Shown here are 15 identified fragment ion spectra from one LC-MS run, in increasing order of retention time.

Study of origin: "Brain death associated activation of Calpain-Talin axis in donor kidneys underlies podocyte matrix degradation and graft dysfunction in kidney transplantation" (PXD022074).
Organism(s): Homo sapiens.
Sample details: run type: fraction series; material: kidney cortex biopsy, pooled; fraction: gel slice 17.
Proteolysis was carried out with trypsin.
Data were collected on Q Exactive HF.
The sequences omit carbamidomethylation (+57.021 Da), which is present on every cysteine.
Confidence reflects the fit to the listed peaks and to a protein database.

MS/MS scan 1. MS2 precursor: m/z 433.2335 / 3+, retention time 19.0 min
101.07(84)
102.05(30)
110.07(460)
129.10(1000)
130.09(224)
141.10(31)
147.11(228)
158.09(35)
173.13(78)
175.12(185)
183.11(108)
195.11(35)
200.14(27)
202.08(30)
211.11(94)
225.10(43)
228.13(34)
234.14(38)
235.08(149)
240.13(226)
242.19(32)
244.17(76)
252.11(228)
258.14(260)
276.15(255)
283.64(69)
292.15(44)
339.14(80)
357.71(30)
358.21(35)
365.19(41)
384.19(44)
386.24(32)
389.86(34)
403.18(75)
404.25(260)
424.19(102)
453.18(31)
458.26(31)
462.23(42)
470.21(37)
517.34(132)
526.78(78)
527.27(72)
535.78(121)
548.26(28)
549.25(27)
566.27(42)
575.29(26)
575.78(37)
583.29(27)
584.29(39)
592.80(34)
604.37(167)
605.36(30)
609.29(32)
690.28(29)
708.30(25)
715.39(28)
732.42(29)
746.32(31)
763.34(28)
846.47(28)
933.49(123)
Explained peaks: y1-H2O 129.10, immonium H 110.07, y3 404.25, y2-H2O 258.14, y2 276.15, internal-NH 252.11, y1 147.11, y1-NH3 130.09, y5 604.37, y4 517.34, y8 933.49, y9²⁺ 535.78, b2-NH3 211.11, immonium Q 101.07, internal-NHS 339.14, y9-H2O²⁺ 526.78, y9-NH3²⁺ 527.27, b5²⁺ 283.64, internal-HS 225.10, b5 566.27, b3 365.19, y10-NH3²⁺ 584.29, y6-NH3²⁺ 358.21, b2 228.13, y10²⁺ 592.80, internal-IK 242.19, y3-H2O 386.24, internal-SIKE 458.26, internal-NHSN 453.18, y6-H2O²⁺ 357.71, internal-SN 202.08, immonium E 102.05, y6 732.42, b7-H2O 763.34, y6-NH3 715.39, b5-H2O 548.26, y7 846.47, a2 200.14, b5-NH3 549.25
Interpretation: INHSNQSIKEK, high
Explained intensity: 75% | Cleavages seen: 10 of 10 | Stretches of unproven order: none

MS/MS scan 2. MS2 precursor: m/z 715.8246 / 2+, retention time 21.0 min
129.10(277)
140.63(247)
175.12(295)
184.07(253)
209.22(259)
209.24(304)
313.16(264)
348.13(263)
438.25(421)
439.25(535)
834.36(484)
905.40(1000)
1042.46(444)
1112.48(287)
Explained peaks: y7 905.40, y6 834.36, y8 1042.46, y1 175.12
Interpretation: KEMHAFQCSHR, fairly high
Explained intensity: 42% | Cleavages seen: 4 of 10 | Stretches of unproven order: K1-M3, F6-H10

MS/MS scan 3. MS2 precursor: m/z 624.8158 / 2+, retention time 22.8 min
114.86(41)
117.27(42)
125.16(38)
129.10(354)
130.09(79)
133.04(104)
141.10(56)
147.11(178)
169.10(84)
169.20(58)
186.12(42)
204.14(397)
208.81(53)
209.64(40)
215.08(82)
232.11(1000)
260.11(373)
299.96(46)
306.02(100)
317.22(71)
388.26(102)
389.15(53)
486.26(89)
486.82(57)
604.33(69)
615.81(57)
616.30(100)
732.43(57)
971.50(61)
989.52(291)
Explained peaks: a2 232.11, y2 204.14, b2 260.11, y1-H2O 129.10, y9 989.52, y1 147.11, a1 133.04, y4 388.26, p-NH3²⁺ 616.30, y5-NH3 486.26, y1-NH3 130.09, y3 317.22, y6 604.33, y9-H2O 971.50, p-H2O²⁺ 615.81, y7 732.43, b3 389.15, y2-H2O 186.12
Interpretation: CVEQKTDALGK, high
Explained intensity: 83% | Cleavages seen: 8 of 10 | Stretches of unproven order: C1-V2, T6-D7

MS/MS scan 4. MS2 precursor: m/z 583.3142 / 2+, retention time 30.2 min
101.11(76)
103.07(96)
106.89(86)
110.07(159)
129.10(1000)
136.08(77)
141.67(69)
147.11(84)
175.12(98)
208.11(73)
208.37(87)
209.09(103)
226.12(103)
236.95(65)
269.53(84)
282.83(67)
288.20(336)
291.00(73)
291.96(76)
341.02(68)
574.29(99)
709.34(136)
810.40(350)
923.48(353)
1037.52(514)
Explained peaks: y8 1037.52, y7 923.48, y6 810.40, y2 288.20, y5 709.34, b2-NH3 226.12, y1 175.12, immonium Y 136.08, a1 101.11
Interpretation: KNITYEELR, high
Explained intensity: 47% | Cleavages seen: 6 of 8 | Stretches of unproven order: Y5-E7

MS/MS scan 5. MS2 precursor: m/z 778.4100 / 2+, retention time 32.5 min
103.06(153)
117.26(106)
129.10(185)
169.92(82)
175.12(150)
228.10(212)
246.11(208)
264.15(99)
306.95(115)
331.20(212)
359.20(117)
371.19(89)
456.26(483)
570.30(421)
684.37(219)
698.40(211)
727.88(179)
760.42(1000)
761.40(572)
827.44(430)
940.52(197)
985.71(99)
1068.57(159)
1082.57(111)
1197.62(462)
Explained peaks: y4 456.26, b11 1197.62, y7 827.44, y5 570.30, y12²⁺ 684.37, b3-H2O 228.10, a4 331.20, y6 698.40, b3 246.11, y8 940.52, y13²⁺ 727.88, y9 1068.57, y1 175.12, b4 359.20
Interpretation: TSGIEQLEKNPSPR, high
Explained intensity: 58% | Cleavages seen: 12 of 13 | Stretches of unproven order: S12-P13

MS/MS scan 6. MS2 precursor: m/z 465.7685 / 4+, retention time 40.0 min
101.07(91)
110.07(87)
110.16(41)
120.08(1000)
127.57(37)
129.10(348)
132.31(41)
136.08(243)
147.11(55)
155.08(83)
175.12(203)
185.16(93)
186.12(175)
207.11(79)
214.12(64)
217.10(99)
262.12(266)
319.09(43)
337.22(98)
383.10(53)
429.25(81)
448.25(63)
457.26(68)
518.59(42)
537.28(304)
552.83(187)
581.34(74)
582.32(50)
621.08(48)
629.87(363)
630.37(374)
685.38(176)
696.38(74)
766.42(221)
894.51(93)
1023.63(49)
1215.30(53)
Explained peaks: immonium F 120.08, y12²⁺+i 630.37, y12²⁺ 629.87, y5 537.28, b2 262.12, y7 766.42, y1 175.12, y10²⁺ 552.83, y13-NH3²⁺ 685.38, internal-KG 186.12, y8 894.51, immonium Q 101.07, internal-PG 155.08, y11²⁺ 581.34, internal-NV 214.12
Interpretation: FNVIQPGPIKTKGAFSR, high
Explained intensity: 67% | Cleavages seen: 8 of 16 | Stretches of unproven order: F1-N2, V3-Q5, P8-I9, T11-K12, G13-S16

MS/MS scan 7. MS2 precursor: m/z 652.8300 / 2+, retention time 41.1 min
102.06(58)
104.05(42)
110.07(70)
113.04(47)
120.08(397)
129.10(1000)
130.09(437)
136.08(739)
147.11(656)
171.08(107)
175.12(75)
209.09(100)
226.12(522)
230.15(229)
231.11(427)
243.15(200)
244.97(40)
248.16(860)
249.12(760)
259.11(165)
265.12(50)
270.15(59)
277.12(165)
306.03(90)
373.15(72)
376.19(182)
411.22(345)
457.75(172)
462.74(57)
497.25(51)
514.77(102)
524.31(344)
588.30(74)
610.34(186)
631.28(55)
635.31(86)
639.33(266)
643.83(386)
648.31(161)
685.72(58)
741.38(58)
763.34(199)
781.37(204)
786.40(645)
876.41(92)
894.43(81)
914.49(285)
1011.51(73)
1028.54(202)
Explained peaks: y1-H2O 129.10, y2 248.16, a2 249.12, immonium Y 136.08, y1 147.11, y6 786.40, y1-NH3 130.09, immonium F 120.08, p-H2O²⁺ 643.83, y3 411.22, y4 524.31, y7 914.49, y5 639.33, y2-H2O 230.15, y8 1028.54, internal-NK 243.15, b6-H2O 763.34, internal-FDL 376.19, y7²⁺ 457.75, b2 277.12, b2-H2O 259.11, b5-H2O 648.31, y8²⁺ 514.77, b7-H2O 876.41, b7 894.43, y9²⁺ 588.30, y8-NH3 1011.51, b3-H2O 373.15, a1 102.06, internal-YT 265.12
Interpretation: EFNKFDLYTK, high
Explained intensity: 80% | Cleavages seen: 9 of 9 | Stretches of unproven order: none

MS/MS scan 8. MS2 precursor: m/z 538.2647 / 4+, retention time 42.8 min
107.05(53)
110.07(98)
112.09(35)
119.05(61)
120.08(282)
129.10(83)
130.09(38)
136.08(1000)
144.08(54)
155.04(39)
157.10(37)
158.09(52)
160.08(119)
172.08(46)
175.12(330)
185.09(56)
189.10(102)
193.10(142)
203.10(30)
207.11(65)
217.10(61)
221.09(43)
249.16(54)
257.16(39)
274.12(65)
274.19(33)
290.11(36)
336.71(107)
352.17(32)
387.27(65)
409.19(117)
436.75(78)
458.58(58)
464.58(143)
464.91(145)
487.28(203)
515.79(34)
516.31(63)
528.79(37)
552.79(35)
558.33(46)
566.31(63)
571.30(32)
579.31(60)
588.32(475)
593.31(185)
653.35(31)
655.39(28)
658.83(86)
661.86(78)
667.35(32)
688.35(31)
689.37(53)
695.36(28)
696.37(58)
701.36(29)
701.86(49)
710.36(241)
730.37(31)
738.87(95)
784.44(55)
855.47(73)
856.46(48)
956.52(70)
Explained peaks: immonium Y 136.08, y1 175.12, immonium F 120.08, immonium H 110.07, y12²⁺ 658.83, a2 249.16, y6 689.37, y1-NH3 158.09, y5 558.33, y10²⁺ 552.79, immonium R-NH3 112.09
Interpretation: LYDSAFHPDTGEKMNVIGR, fairly high
Explained intensity: 34% | Cleavages seen: 5 of 18 | Stretches of unproven order: L1-H7, P8-D9, T10-K13, N15-G18

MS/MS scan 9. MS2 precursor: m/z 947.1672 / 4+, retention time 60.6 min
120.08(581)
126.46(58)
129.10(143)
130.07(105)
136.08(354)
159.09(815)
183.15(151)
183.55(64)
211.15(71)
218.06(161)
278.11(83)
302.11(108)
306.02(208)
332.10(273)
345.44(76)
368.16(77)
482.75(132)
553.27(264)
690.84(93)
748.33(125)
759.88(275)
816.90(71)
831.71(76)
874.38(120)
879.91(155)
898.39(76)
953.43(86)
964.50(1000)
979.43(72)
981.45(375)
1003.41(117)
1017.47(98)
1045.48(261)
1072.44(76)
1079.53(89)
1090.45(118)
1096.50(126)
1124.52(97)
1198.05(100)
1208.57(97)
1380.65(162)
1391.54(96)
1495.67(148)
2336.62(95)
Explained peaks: y7 964.50, immonium W 159.09, immonium F 120.08, y16²⁺ 981.45, immonium Y 136.08, b3 332.10, y4 553.27, y18²⁺ 1045.48, y11 1380.65, b2 218.06, y12 1495.67, y7²⁺ 482.75, y12²⁺ 748.33, b8 874.38, b10 1090.45, b9 1003.41, internal-WD 302.11, y21²⁺ 1198.05, y20²⁺ 1124.52, y9 1208.57, b12 1391.54, y11²⁺ 690.84, y8 1079.53, internal-NY 278.11, internal-GFY 368.16, b10-H2O 1072.44
Interpretation: GCNIKGEDESWDFGTGAGFYVDATEDPWKTNYR, fairly high
Explained intensity: 75% | Cleavages seen: 15 of 32 | Stretches of unproven order: G1-C2, I4-D8, W11-D12, G14-T15, G16-A17, G18-V21, A23-T24, P27-K29, T30-R33

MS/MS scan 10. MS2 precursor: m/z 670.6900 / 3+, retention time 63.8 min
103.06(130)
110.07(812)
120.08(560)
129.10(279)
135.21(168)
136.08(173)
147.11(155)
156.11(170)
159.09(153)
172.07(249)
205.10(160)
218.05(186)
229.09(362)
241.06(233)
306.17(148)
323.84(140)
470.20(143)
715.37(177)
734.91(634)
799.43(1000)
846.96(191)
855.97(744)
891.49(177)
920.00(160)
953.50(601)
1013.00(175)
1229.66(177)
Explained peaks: y14²⁺ 799.43, immonium H 110.07, y15²⁺ 855.97, y13²⁺ 734.91, b3 229.09, y1-H2O 129.10, b2 172.07, y15-H2O²⁺ 846.96, y16²⁺ 891.49, y7 715.37, y17²⁺ 920.00, y1 147.11
Interpretation: NGGALEELIRELTASHATK, fairly high
Explained intensity: 60% | Cleavages seen: 7 of 18 | Stretches of unproven order: N1-G2, E7-L12, T13-T18

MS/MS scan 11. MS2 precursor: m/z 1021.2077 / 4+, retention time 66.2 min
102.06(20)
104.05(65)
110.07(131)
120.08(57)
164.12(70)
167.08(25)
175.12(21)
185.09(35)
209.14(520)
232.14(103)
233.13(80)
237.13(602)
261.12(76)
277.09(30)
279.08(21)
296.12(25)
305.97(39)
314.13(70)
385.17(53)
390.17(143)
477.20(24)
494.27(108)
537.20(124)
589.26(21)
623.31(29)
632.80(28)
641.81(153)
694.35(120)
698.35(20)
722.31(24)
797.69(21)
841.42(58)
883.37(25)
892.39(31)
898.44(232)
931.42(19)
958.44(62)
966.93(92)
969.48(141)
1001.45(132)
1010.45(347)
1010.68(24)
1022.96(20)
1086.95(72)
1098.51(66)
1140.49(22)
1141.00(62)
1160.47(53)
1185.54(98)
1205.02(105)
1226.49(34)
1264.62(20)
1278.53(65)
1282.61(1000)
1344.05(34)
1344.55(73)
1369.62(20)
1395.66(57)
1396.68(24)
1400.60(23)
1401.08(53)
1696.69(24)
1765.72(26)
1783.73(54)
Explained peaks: y12 1282.61, b2 237.13, a2 209.14, b18²⁺ 1010.45, y8 898.44, y12²⁺ 641.81, internal-PYE 390.17, y9 969.48, b18-H2O²⁺ 1001.45, immonium H 110.07, internal-PYEM[Oxidation] 537.20, y6 694.35, y4 494.27, b21²⁺ 1205.02, y2 232.14, y11 1185.54, b17²⁺ 966.93, internal-PY-CO 233.13, internal-PY 261.12, b23²⁺+i 1344.55, internal-PSE 314.13, y10 1098.51, b22²⁺ 1278.53, immonium M 104.05, b9 958.44, y7 841.42, immonium F 120.08, internal-PSEA 385.17, internal-SP 185.09, b23²⁺ 1344.05, internal-EM[Oxidation] 277.09, y5 623.31, y12-H2O²⁺ 632.80, internal-PSE-H2O 296.12, internal-SP-H2O 167.08, internal-SPYE 477.20, b24²⁺ 1400.60, b20²⁺ 1140.49, internal-M[Oxidation]M 279.08, internal-PSEAGF 589.26, y1 175.12, y18-H2O²⁺ 1022.96, y13²⁺ 698.35, immonium E 102.06, b16²⁺ 931.42
Interpretation: HVPGASFFDIEECRDTASPYEM[Oxidation]MLPSEAGFAEYVGR, fairly high; HVPGASFFDIEECRDTASPYEMM[Oxidation]LPSEAGFAEYVGR, very low
These differ only in where the modification sits.
Explained intensity: 88% | Cleavages seen: 20 of 35 | Stretches of unproven order: H1-V2, P3-D9, I10-T16, P19-Y20, Y33-V34

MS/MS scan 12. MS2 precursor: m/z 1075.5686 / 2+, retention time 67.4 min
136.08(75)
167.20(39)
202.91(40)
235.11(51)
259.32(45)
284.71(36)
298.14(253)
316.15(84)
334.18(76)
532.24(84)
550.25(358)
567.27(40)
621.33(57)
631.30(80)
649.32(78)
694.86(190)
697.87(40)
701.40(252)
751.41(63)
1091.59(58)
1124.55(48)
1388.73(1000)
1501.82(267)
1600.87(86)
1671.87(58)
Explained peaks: y11 1388.73, b5 550.25, y12 1501.82, b3-H2O 298.14, y5 701.40, y11²⁺ 694.86, y13 1600.87, b3 316.15, b5-H2O 532.24, b6-H2O 631.30, b6 649.32, internal-VYA 334.18, immonium Y 136.08, y12²⁺ 751.41, y8 1091.59, internal-YA 235.11
Interpretation: DTVYAVIPAEKFDLIWNR, fairly high
Explained intensity: 88% | Cleavages seen: 6 of 17 | Stretches of unproven order: D1-V3, Y4-A5, P8-E10, K11-D13, L14-R18

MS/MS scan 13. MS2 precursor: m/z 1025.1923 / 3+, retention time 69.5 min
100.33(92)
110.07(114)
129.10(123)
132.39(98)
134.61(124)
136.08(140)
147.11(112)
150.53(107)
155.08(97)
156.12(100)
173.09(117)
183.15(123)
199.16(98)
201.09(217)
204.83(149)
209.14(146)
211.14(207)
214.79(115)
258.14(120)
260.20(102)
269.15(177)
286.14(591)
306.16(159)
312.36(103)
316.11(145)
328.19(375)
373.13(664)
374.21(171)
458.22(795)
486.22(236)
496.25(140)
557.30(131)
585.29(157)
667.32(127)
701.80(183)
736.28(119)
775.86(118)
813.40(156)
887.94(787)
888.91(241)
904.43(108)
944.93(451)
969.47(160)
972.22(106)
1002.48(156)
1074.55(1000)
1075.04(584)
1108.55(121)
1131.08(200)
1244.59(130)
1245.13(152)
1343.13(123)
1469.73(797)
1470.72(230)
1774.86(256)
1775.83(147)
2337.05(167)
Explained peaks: y18²⁺ 1074.55, y12 1469.73, a5 458.22, y15²⁺ 887.94, b4 373.13, internal-DGI 286.14, internal-VLD 328.19, y15 1774.86, b5 486.22, b2 201.09, internal-LP 211.14, y19²⁺ 1131.08, internal-PLY 374.21, y16²⁺ 969.47, internal-PAH 306.16, b6 585.29, b8 813.40, y21²⁺ 1245.13, b3 316.11, immonium Y 136.08, y1-H2O 129.10, internal-LP-CO 183.15, a2 173.09, immonium H 110.07, y1 147.11, y2 260.20
Interpretation: AEDGIVLDLPLYPAHPQDFHEVEDLIK, fairly high
Explained intensity: 62% | Cleavages seen: 12 of 26 | Stretches of unproven order: A1-E2, L7-D8, P10-L11, P13-H15, P16-L25

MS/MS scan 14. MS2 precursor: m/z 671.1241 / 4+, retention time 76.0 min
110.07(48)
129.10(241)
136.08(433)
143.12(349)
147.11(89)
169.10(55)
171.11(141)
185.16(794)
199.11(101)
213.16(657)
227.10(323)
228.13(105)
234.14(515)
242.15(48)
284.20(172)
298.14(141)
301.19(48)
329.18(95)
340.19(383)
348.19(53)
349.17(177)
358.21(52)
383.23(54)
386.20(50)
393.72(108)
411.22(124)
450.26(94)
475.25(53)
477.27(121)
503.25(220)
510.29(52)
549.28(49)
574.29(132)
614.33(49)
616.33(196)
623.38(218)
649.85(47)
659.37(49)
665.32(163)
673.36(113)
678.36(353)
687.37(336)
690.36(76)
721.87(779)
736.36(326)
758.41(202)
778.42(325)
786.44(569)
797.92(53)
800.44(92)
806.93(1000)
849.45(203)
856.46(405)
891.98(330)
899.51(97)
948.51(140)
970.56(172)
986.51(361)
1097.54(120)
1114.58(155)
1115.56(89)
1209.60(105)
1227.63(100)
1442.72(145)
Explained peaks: y16²⁺ 806.93, a2 185.16, y14²⁺ 721.87, b2 213.16, b7 786.44, y2 234.14, immonium Y 136.08, y17²⁺ 856.46, internal-PEL 340.19, y9 986.51, y13²⁺ 678.36, internal-VA-CO 143.12, internal-PELYIA 687.37, y18²⁺ 891.98, y7 736.36, y15²⁺ 778.42, internal-PE 227.10, y1-H2O 129.10, internal-PELY 503.25, b6 623.38, y8 849.45, internal-PELYI 616.33, y3 349.17, b3 284.20, b9 970.56, y6 665.32, y10 1114.58, y14 1442.72, internal-APE 298.14, internal-VA 171.11, y19²⁺ 948.51, internal-APEL 411.22, y4 477.27, y10-NH3 1097.54, internal-AVG 228.13, internal-PE-CO 199.11, b8 899.51, internal-ISGA 329.18, y1 147.11, internal-AP 169.10, internal-YIA 348.19, y16-H2O²⁺ 797.92, b5 510.29, y11²⁺ 614.33, y10-NH3²⁺ 549.28, internal-IQ 242.15, immonium H 110.07, y12²⁺ 649.85
Interpretation: IVAPELYIAVGISGAIQHLAGMKDSK, high
Explained intensity: 89% | Cleavages seen: 22 of 25 | Stretches of unproven order: I1-V2, P4-E5, G21-M22

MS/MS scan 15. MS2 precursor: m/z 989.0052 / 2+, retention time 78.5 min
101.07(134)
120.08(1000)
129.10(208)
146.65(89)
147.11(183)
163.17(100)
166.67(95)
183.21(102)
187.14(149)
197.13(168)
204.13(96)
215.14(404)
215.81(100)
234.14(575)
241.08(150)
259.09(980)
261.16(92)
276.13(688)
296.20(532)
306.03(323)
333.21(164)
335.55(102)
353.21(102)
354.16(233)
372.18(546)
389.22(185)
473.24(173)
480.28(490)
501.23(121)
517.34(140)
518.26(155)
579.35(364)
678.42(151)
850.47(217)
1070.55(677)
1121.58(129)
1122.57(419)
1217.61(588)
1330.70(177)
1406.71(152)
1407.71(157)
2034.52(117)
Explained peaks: immonium F 120.08, b2 259.09, internal-FQ 276.13, y10 1070.55, y11 1217.61, y2 234.14, b3 372.18, y4 480.28, y5 579.35, b3-H2O 354.16, y8 850.47, y1-H2O 129.10, internal-LFQ 389.22, y1 147.11, y12 1330.70, y3 333.21, internal-ELFQ 518.26, y6 678.42, b2-H2O 241.08, immonium Q 101.07, b4-H2O 501.23, internal-LF 261.16
Interpretation: EELFQLFGYGDVVFVSK, high
Explained intensity: 69% | Cleavages seen: 12 of 16 | Stretches of unproven order: F4-Q5, G8-Y9, G10-D11